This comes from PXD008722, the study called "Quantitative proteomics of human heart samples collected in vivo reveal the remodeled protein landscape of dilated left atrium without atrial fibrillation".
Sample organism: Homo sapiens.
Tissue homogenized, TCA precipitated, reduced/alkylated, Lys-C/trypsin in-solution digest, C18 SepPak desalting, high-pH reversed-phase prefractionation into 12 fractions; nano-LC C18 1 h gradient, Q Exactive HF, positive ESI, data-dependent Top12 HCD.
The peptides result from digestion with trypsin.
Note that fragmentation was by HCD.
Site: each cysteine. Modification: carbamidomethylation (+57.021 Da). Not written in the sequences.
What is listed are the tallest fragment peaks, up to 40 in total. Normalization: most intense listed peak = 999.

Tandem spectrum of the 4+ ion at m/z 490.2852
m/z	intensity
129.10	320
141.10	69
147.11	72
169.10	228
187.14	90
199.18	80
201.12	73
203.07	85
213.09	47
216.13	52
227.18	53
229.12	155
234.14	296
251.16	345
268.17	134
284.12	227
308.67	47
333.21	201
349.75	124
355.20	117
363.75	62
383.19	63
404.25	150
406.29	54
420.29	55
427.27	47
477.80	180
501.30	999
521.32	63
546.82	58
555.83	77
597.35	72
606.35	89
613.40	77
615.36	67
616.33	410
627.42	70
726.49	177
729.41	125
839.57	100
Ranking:
#1 VKKGSLLIDSSTIDPAVSK, probability 99%
Mods: none | Formula: C86H152N22O29 | Share of listed intensity explained: 91% | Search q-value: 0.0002 | From protein: 3-hydroxyisobutyrate dehydrogenase, mitochondrial (HIBADH, P31937) | Taxon: Homo sapiens | Precursor neutral mass: 1957.112 Da | Order not shown by the fragments: V1-L6, S11-T12
Fragment matches: 501.30 [y(5)+], 616.33 [y(6)+], 251.16 [y(5)++], 129.10 [y(1)-H2O+], 234.14 [y(2)+], 169.10 [internal-PA], 284.12 [internal-DPA], 333.21 [y(3)+], 477.80 [b(9)++], 726.49 [b(7)+], 229.12 [internal-ID], 404.25 [y(4)+], 268.17 [internal-PAV], 729.41 [y(7)+], 355.20 [internal-PAVS], 839.57 [b(8)+], 606.35 [b(12)-H2O++], 203.07 [internal-DS], 199.18 [internal-LL-CO], 613.40 [b(6)+], 555.83 [b(11)-H2O++], 201.12 [internal-SL], 147.11 [y(1)+], 141.10 [internal-PA-CO], 615.36 [b(12)++], 383.19 [internal-DPAV], 521.32 [b(10)++], 363.75 [b(7)++], 420.29 [b(8)++], 227.18 [internal-LL], 216.13 [y(2)-H2O+], 308.67 [y(6)++], 213.09 [internal-DP]